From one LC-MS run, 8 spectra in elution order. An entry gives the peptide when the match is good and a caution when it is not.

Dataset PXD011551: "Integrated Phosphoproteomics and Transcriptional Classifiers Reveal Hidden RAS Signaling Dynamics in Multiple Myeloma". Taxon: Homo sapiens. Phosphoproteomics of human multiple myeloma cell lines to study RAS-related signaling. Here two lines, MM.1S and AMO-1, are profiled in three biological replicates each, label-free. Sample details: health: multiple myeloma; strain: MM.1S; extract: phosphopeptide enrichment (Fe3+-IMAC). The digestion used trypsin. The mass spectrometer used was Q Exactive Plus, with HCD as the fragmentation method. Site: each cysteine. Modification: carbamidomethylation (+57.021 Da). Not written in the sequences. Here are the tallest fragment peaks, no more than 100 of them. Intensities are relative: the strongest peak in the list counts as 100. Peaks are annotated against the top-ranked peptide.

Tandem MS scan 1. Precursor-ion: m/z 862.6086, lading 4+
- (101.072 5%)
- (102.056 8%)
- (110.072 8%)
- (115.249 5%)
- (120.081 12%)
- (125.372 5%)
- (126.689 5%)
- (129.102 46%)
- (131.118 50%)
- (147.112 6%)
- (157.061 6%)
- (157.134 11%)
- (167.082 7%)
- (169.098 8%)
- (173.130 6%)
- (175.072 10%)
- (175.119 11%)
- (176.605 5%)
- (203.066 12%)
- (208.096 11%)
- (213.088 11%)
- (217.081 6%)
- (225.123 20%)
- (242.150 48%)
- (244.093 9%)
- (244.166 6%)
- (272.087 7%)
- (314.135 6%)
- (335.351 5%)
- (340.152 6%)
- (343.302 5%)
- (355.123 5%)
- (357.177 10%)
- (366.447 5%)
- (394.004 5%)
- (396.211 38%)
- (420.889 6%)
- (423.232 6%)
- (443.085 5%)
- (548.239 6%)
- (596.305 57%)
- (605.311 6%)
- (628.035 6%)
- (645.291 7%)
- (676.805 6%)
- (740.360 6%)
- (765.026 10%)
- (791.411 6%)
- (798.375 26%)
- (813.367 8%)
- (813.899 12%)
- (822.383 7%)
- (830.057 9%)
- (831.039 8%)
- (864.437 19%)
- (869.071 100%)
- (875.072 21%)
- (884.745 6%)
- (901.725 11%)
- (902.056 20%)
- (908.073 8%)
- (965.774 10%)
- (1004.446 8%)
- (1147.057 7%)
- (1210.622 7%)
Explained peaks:
596.305 y10-H3PO4++
242.150 b2
396.211 y6++
225.123 b2-NH3
120.081 F immonium
175.119 y1
357.177 b3
110.072 H immonium
102.056 E immonium
645.291 y10++
423.232 y3
791.411 y6
548.239 y8++
340.152 b3-NH3
314.135 internal PDT
101.072 Q immonium
Top candidate: LQDSSDPDTGSEEEGSSRLS(ph)PPHS(ph)PRDFTR selected as M+1
ID confidence: doubtful
Other contenders: LQDSS(ph)DPDTGSEEEGSSRLSPPHS(ph)PRDFTR selected as M+1, doubtful; LQDS(ph)SDPDTGSEEEGSSRLSPPHS(ph)PRDFTR selected as M+1, doubtful; LQDSSDPDTGS(ph)EEEGSSRLSPPHS(ph)PRDFTR selected as M+1, doubtful
Positional isomers that this scan does not fully resolve.

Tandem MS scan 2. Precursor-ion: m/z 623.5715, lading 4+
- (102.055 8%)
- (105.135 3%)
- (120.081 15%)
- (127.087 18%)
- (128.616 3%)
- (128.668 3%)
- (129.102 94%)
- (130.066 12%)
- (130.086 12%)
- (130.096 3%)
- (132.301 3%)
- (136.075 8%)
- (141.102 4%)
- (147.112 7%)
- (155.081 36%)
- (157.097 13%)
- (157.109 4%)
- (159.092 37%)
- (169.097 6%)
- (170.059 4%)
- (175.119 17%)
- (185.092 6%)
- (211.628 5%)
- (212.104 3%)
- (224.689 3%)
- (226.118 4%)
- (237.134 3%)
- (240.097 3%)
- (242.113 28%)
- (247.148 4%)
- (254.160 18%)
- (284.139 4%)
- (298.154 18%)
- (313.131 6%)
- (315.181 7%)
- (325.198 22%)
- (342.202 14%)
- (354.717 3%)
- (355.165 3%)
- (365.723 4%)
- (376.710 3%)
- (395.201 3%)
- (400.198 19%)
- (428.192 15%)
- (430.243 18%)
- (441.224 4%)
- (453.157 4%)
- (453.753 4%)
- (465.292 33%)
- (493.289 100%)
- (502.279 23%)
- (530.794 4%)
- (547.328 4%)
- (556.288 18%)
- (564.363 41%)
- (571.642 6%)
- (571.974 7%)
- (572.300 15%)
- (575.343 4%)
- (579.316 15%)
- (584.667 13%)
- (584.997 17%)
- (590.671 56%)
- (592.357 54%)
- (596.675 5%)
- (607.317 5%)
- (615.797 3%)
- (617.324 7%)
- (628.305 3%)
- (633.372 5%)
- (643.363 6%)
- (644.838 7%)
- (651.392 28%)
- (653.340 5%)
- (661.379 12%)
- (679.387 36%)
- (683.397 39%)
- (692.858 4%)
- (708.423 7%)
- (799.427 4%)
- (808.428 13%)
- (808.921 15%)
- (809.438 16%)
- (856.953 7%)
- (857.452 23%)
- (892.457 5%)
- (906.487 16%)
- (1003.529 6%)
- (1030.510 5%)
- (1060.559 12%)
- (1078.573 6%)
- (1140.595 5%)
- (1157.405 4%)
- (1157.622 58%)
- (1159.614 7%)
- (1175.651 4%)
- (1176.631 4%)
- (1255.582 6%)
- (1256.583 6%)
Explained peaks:
493.289 b5
129.102 y1-H2O
1157.622 y11-H3PO4
592.357 b6
564.363 a6
683.397 y5
159.092 W immonium
679.387 b7
155.081 internal PG
465.292 a5
651.392 a7
242.113 internal SPG
857.452 y16-H3PO4++ M+1
502.279 y9-H3PO4++
325.198 b3
556.288 internal PGSWK
254.160 b2
430.243 y3
127.087 internal PG-CO
906.487 y8-H3PO4
809.438 y7-H3PO4
579.316 y11-H3PO4++
428.192 internal PGSW
342.202 y5++
808.428 y15-H3PO4++
157.097 internal SP-CO
661.379 b7-H2O
130.086 y1-NH3
1060.559 y10-H3PO4
315.181 y2-H2O
856.953 y16-H3PO4++
147.112 y1
169.097 internal PA
185.092 internal SP
643.363 y12-H3PO4++
1256.583 y11 M+1
1255.582 y11
211.628 b4++
1030.510 b20++
653.340 internal PGSWKP
284.139 y6+++
141.102 internal PA-CO
530.794 y10-H3PO4++
453.753 y8-H3PO4++
247.148 b5++
237.134 b2-NH3
376.710 y6-H3PO4++
628.305 y11++
Top candidate: RPAPAVSPGSWKPGPPGS(ph)PRPWK selected as M+2
ID confidence: confident
Explained intensity: 71% | Residues the ladder does not order: R1-P2, P8-K12, P13-G17, P19-R20, P21-W22

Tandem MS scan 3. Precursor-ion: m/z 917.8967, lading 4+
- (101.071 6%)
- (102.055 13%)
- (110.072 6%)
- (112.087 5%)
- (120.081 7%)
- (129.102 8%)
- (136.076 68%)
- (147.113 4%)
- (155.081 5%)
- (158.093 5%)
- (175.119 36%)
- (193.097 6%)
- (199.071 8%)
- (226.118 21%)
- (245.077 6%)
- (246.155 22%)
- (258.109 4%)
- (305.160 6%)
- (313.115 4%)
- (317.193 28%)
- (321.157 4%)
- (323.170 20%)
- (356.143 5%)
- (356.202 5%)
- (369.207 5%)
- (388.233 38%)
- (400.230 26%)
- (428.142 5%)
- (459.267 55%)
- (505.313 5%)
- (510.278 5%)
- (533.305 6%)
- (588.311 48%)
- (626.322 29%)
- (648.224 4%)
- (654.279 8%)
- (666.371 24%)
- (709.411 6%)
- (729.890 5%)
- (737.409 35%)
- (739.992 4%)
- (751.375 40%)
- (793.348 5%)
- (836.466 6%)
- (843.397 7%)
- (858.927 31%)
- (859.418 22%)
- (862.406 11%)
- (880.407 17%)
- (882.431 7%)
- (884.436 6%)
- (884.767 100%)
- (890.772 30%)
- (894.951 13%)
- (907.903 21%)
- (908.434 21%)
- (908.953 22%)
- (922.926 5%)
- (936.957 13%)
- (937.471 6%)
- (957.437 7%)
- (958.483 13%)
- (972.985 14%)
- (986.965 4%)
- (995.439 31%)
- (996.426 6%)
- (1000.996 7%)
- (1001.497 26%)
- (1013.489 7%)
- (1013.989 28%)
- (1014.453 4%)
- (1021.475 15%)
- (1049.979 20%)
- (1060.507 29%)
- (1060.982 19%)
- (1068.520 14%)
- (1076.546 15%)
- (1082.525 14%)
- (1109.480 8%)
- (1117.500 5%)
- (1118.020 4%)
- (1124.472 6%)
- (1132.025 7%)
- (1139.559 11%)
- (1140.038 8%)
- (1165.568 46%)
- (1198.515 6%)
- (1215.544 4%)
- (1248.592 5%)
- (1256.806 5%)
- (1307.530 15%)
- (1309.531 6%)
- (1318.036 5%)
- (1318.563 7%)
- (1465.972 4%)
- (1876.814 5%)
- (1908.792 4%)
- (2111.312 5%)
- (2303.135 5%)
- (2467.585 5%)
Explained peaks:
136.076 Y immonium
459.267 y5
588.311 y6
751.375 y7
388.233 y4
175.119 y1
737.409 b8
858.927 b18-H3PO4++
995.439 y9
317.193 y3
1001.497 b22-H3PO4++ M+1
666.371 b7
246.155 y2
907.903 b18++
226.118 internal APG
1049.979 b22++
880.407 y8
1021.475 b21++
1307.530 y12-H3PO4
1076.546 b13-H3PO4
1082.525 b23-H3PO4++
102.055 E immonium
936.957 b20-H3PO4++
862.406 y8-H2O
1139.559 b24-H3PO4++
654.279 y12-H3PO4++
1000.996 b22-H3PO4++
843.397 b17++
957.437 b19++
709.411 a8
101.071 Q immonium
836.466 b9
245.077 internal ED
1124.472 y10
112.087 R-NH3 immonium
356.202 b3
510.278 b5
369.207 b8++
158.093 y1-NH3
155.081 internal PG
729.890 b16-H3PO4++
Top candidate: RQAPGVGAVGGGS(ph)PEREEVGAGYNS(ph)EDEYEAAAAR selected as M+2
ID confidence: confident
Explained intensity: 53% | Residues the ladder does not order: R1-A3, P4-G5, V6-G7, G10-E17, G20-A21, Y23-S25

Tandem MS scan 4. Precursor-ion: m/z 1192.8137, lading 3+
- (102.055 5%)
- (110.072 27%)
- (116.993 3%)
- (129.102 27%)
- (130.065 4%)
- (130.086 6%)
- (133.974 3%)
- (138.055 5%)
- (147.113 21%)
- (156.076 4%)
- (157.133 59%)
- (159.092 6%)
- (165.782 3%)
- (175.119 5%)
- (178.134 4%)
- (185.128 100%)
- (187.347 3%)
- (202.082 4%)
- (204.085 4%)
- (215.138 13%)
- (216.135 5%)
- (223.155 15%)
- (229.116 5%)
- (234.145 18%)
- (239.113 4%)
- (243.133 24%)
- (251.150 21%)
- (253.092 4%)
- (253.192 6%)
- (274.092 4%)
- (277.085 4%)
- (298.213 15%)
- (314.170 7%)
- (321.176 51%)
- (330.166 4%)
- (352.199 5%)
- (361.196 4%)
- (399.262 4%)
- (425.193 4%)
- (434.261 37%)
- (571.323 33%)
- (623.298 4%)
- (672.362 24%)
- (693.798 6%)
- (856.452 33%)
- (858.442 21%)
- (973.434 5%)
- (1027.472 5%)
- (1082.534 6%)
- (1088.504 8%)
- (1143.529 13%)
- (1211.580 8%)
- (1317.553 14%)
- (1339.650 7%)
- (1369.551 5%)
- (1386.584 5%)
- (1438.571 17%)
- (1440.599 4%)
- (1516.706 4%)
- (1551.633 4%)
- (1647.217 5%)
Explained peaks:
185.128 b2
157.133 a2
321.176 y3
434.261 y4
571.323 y5
856.452 b8
129.102 y1-H2O
110.072 H immonium
243.133 internal LE
672.362 y6
858.442 y7
147.113 y1
251.150 internal HL
234.145 y2
223.155 internal HL-CO
298.213 b3
1317.553 y12
215.138 internal LE-CO
1211.580 b11
1088.504 y9
314.170 internal ALE
1339.650 b12
130.086 y1-NH3
693.798 y13-H3PO4++
1082.534 b10
159.092 W immonium
216.135 y2-H2O
102.055 E immonium
1386.584 y13-H3PO4
352.199 internal THL
277.085 internal M(ox)E
330.166 internal LES
239.113 internal TH
425.193 internal WTH
Top candidate: IALESEGRPEEQM(ox)ESDNCS(ph)GGDDDWTHLSSK selected as M+1
ID confidence: fairly confident
Explained intensity: 82% | Residues the ladder does not order: I1-A2, E4-R8, P9-E10, M13-S19, G20-D22

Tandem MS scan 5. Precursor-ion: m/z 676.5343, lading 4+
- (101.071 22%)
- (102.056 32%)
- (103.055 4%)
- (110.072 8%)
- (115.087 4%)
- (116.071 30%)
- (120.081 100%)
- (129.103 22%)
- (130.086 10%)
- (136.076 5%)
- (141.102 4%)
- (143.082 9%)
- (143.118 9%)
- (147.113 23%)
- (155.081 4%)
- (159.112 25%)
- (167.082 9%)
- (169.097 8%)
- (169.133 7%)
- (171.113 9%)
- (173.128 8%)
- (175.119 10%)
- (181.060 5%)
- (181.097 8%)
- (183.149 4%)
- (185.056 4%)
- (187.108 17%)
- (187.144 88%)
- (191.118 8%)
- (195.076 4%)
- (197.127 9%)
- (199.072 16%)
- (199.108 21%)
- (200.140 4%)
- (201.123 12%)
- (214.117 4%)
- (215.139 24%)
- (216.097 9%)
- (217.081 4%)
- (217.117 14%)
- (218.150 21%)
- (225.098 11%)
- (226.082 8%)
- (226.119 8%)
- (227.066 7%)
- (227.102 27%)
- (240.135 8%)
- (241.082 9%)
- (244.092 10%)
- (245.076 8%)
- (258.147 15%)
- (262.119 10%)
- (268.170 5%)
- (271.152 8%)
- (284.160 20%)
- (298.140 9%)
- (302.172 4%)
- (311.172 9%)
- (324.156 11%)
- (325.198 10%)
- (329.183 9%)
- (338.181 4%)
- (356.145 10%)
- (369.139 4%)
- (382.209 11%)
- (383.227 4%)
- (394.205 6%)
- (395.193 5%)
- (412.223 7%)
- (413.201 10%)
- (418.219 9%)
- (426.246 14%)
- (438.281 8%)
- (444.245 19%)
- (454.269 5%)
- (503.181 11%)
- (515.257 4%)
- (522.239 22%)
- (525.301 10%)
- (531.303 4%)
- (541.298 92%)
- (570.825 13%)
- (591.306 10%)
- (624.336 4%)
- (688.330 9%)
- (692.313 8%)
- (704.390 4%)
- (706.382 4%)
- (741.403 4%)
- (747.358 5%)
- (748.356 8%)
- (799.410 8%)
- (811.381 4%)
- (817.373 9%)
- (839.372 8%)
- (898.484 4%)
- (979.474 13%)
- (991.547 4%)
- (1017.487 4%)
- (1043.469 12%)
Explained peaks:
120.081 F immonium
541.298 y5
187.144 a2
102.056 E immonium
227.102 internal EP
159.112 internal SV-CO
215.139 b2
147.113 y1
129.103 y1-H2O
522.239 y9++
218.150 y2
199.108 internal EP-CO
284.160 b3-H2O
444.245 y4
187.108 internal SV
979.474 y9-CH4SO
1043.469 y9
201.123 y2-NH3
324.156 internal PPE
503.181 internal PEEM(ox)
525.301 b6-H2O
244.092 internal NE
130.086 y1-NH3
356.145 internal EPE
262.119 internal FN
171.113 internal VA
298.140 internal PEA
143.118 internal VA-CO
143.082 internal AA
216.097 internal NE-CO
329.183 y3-H2O
197.127 b2-H2O
817.373 y7
688.330 y6
169.097 internal SV-H2O
245.076 internal ED
226.082 internal NE-H2O
271.152 y5++
227.066 internal ED-H2O
395.193 internal PPEA
454.269 b5-H2O
383.227 b4-H2O
302.172 b3
217.081 internal ED-CO
214.117 internal AAA
624.336 y6-CH4SO
115.087 internal AA-CO
200.140 y2-H2O
Top candidate: TLSVAAAFNEDEDS(ph)EPEEM(ox)PPEAK selected as M+1
ID confidence: tentative
Other contenders: TLS(ph)VAAAFNEDEDSEPEEM(ox)PPEAK selected as M+1, doubtful
Positional isomers that this scan does not fully resolve.

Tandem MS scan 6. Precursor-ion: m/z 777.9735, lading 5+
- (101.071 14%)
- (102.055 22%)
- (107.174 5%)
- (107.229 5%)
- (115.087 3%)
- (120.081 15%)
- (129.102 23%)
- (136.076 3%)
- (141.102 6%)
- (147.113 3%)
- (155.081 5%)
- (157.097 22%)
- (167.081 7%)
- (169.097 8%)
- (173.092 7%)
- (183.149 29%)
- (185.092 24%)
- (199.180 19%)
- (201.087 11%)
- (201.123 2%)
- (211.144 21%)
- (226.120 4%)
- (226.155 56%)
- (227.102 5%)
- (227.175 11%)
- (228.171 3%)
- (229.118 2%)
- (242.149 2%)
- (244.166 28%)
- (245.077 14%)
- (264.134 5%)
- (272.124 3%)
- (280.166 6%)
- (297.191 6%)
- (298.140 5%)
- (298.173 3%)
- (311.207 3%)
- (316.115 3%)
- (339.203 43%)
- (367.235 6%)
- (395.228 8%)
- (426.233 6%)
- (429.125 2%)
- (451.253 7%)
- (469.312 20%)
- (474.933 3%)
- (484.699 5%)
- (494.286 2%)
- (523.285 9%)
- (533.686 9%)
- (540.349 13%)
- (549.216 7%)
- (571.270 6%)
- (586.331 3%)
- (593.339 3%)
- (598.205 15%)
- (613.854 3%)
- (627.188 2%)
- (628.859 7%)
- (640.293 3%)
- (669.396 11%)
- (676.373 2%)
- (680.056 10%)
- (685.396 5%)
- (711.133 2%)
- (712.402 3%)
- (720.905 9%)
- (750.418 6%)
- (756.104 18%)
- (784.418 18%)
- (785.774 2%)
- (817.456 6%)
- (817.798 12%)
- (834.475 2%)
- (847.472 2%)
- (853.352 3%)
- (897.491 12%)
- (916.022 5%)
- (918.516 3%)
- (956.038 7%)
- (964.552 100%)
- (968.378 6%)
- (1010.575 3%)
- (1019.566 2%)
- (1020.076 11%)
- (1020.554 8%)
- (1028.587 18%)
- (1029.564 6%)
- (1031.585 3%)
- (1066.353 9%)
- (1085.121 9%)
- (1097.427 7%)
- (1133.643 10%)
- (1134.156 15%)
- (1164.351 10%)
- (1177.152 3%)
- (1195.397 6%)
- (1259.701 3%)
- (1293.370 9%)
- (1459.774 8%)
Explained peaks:
964.552 y18++
226.155 y2-H2O
339.203 internal PLQ
244.166 y2
129.102 y1-H2O
102.055 E immonium
469.312 y4
199.180 a2
756.104 y21+++
784.418 y7
1028.587 y19++
101.071 Q immonium
540.349 y5
897.491 y8
669.396 y6
227.175 b2
1020.076 y19-NH3++
1164.351 b9
1133.643 y21++
1085.121 y20++
523.285 internal PSPLQ
1066.353 b9-H3PO4
1293.370 b10
395.228 internal PSPL
956.038 y18-NH3++
1195.397 b10-H3PO4
817.456 y23+++
280.166 internal SPL-H2O
426.233 internal SPLQ
297.191 internal APK
916.022 y17++
298.140 internal EAP
1177.152 y22++
147.113 y1
272.124 internal EAA
298.173 internal SPL
316.115 internal DEA
1010.575 y9
1019.566 y19-H2O++
Top candidate: LLEDS(ph)DS(ph)EDEAAPSPLQPALRPNPTAILDEAPKPK selected as M+1
ID confidence: fairly confident
Explained intensity: 58% | Residues the ladder does not order: E3-D9, A19-A26, P32-K33

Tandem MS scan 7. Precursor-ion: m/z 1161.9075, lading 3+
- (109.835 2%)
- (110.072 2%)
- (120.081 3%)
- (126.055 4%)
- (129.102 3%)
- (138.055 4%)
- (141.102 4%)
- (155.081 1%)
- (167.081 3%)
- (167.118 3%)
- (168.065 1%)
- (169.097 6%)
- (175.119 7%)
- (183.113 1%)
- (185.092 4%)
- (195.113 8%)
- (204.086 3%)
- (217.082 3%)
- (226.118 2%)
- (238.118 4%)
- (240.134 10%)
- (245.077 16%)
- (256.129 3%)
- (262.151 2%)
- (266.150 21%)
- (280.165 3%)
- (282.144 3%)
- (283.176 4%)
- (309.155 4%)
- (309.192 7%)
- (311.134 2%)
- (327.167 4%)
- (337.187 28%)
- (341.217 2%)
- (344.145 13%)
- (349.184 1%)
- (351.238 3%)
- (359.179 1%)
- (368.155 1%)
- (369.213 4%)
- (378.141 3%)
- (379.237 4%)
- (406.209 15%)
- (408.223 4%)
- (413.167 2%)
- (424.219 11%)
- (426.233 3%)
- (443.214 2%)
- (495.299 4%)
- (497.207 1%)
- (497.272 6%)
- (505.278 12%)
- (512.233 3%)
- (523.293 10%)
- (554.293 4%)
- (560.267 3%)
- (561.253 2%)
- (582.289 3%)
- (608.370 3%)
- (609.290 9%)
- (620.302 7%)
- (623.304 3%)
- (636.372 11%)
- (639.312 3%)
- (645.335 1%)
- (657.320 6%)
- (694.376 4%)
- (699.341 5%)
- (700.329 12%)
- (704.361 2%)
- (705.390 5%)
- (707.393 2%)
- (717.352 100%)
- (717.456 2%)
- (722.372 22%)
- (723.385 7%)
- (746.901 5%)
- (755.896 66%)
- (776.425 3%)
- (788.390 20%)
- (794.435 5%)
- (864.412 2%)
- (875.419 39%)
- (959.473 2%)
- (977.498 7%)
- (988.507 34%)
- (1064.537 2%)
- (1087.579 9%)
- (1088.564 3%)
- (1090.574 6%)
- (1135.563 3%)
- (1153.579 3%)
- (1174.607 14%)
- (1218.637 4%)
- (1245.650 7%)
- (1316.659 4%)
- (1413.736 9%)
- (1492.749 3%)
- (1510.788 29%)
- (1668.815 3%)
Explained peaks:
717.352 y7
755.896 y16++
875.419 y9
988.507 y10
1510.788 y16
337.187 internal APPA
722.372 b7-H3PO4
266.150 internal APP
788.390 y8
245.077 b2
1174.607 y12
344.145 b3
700.329 y7-NH3
424.219 internal PPAAS
240.134 internal PAA
1087.579 y11
609.290 b6-H3PO4
1413.736 y15
195.113 internal PP
1245.650 y13
977.498 b10-H3PO4
620.302 y6
175.119 y1
497.272 internal PSALQ
1090.574 b11-H3PO4
169.097 internal AP
699.341 y7-H2O
141.102 internal AP-CO
238.118 internal PSA-H2O
554.293 internal PSALQG
327.167 internal PAAS
1218.637 b12-H3PO4
369.213 internal LPSA
185.092 internal PS
378.141 internal S(ph)PL
426.233 internal PAASV
167.118 internal PP-CO
217.082 a2
256.129 internal PSA
167.081 internal PS-H2O
512.233 b5-H3PO4
282.144 internal PPS
262.151 y2
443.214 b4
359.179 y7++
155.081 internal GP
349.184 y3
Top candidate: DEVVS(ph)PLPSALQGPSGSLSAPPAASVISAPPSSSSR selected as M+1
ID confidence: fairly confident
Other contenders: DEVVSPLPS(ph)ALQGPSGSLSAPPAASVISAPPSSSSR selected as M+1, doubtful
Positional isomers that this scan does not fully resolve.
Explained intensity: 74% | Residues the ladder does not order: D1-E2, S5-A20, P22-A23, P31-S33

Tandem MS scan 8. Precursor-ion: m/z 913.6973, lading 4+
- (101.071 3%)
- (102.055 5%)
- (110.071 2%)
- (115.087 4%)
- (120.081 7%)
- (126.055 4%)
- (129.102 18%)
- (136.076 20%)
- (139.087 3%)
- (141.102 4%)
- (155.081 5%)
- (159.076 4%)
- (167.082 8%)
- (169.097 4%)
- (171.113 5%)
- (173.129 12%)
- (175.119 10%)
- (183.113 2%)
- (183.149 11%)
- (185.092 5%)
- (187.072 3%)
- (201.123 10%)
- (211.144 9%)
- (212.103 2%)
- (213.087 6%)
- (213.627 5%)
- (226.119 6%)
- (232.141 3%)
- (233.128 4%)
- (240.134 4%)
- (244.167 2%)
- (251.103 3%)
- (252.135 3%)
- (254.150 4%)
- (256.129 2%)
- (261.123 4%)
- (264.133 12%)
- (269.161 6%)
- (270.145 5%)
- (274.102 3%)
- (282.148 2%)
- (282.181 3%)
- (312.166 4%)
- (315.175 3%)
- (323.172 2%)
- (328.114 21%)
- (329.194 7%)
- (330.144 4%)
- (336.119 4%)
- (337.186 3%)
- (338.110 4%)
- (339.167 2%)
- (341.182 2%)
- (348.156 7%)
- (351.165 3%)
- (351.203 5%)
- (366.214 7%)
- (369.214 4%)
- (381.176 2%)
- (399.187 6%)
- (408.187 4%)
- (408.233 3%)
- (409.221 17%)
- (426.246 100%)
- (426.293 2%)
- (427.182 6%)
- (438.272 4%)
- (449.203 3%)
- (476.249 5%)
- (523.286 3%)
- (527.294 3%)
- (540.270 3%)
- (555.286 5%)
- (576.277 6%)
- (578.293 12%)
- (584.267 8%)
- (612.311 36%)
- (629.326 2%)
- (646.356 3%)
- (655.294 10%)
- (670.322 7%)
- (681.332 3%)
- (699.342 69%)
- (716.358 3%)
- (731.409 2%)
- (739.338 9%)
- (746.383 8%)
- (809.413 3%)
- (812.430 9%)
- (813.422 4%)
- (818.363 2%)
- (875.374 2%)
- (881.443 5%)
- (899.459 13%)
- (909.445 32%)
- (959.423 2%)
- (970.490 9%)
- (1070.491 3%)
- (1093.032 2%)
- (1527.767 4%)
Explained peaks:
426.246 y4
699.342 y7
612.311 y6
909.445 b10-H3PO4
328.114 internal PDD
136.076 Y immonium
409.221 y4-NH3
899.459 y9
578.293 b7-H3PO4
173.129 internal SL-CO
183.149 internal PL-CO
175.119 y1
201.123 internal SL
655.294 internal PDDVLD
970.490 y10
812.430 y8
211.144 internal PL
746.383 b9-H3PO4
167.082 internal PS-H2O
329.194 y3
348.156 internal PYS
226.119 internal GPA
427.182 internal PDDV
213.087 internal PD
213.627 y4++
155.081 internal GP
102.055 E immonium
185.092 internal PS
171.113 b2
476.249 internal KPYS
881.443 y9-H2O
555.286 y5
159.076 internal AS
169.097 internal PA
233.128 internal YP-CO
1527.767 y15
336.119 internal DYG
261.123 internal YP
141.102 internal PA-CO
330.144 internal PYS-H2O
240.134 b3-H3PO4
338.110 b3
369.214 internal SPLA
312.166 y3-NH3
282.181 internal PLA
408.233 y4-H2O
252.135 internal PPG
681.332 y7-H2O
274.102 internal SGE
251.103 internal YS
187.072 internal GE
540.270 internal PDDVL
232.141 y2
337.186 b4-H3PO4
449.203 internal LDYG
629.326 internal PYSPLA
183.113 internal SL-H2O
339.167 internal PPSG
381.176 internal GEPP
Top candidate: VAS(ph)PPSGPAYPDDVLDYGLKPYSPLASLSGEPPGR selected as M+2
ID confidence: fairly confident
Explained intensity: 77% | Residues the ladder does not order: V1-A2, P4-K20, P21-L25